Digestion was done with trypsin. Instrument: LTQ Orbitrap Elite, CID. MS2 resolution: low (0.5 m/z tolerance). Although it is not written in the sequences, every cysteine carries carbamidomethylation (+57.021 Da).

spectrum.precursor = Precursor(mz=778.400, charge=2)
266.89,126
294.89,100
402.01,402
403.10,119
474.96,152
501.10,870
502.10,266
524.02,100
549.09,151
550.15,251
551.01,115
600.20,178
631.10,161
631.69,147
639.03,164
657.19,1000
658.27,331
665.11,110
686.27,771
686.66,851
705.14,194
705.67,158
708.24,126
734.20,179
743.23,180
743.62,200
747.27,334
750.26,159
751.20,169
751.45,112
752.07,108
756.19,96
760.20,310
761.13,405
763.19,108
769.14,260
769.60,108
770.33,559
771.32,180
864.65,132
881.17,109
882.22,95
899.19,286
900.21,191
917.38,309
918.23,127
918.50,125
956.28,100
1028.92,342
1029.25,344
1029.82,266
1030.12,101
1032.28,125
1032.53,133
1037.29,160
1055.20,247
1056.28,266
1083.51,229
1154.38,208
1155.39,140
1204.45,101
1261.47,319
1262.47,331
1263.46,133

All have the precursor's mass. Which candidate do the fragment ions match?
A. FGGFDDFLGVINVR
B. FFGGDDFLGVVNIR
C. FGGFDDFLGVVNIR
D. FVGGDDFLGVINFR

B; FFGGDDFLGVVNIR.

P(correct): 0.99
Peaks accounted for: 266.89 (a2+); 294.89 (b2+); 402.01 (y3+); 403.10 (y3+ M+1); 501.10 (y4+); 502.10 (y4+ M+1); 524.02 (b5+); 600.20 (y5+); 631.10 (y12++); 639.03 (b6+); 657.19 (y6+); 658.27 (y6+ M+1); 770.33 (y7+); 771.32 (y7+ M+1); 881.17 (b8-H2O+); 899.19 (b8+); 900.21 (b8+ M+1); 917.38 (y8+); 918.23 (y8+ M+1); 956.28 (b9+); 1032.53 (y9+); 1037.29 (b10-H2O+); 1055.20 (b10+); 1154.38 (b11+); 1155.39 (b11+ M+1); 1204.45 (y11+); 1261.47 (y12+)